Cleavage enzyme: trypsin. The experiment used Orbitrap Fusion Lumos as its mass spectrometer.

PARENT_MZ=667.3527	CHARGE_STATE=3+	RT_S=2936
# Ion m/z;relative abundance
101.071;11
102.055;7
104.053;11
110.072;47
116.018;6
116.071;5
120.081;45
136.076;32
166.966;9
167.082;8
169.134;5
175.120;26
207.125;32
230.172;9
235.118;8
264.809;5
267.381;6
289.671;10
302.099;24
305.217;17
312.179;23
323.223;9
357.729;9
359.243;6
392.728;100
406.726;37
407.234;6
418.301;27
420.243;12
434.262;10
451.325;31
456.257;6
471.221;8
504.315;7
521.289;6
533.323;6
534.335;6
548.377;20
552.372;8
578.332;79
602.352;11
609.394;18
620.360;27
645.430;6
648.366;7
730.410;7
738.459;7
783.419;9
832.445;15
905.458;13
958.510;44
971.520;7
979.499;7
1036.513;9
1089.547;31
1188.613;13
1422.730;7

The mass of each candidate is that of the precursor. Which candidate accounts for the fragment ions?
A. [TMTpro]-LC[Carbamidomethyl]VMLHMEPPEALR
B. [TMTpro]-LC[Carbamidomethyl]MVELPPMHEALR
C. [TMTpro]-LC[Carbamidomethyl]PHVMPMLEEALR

[TMTpro]-LC[Carbamidomethyl]PHVMPMLEEALR, labeled C. Count the b and y ions that match: 5 for A, 5 for B and 11 for C.

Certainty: 90%
Ions assigned: 175.12 (y1+), 359.24 (y3+), 730.41 (y6+), 958.51 (y8+), 1089.55 (y9+), 1188.61 (y10+), 1422.73 (y12+), 418.30 (b1+), 578.33 (b2+), 406.73 (b4++), 456.26 (b5++), 102.06 (immonium E), 104.05 (immonium M), 110.07 (immonium H), 305.22 (whole tag)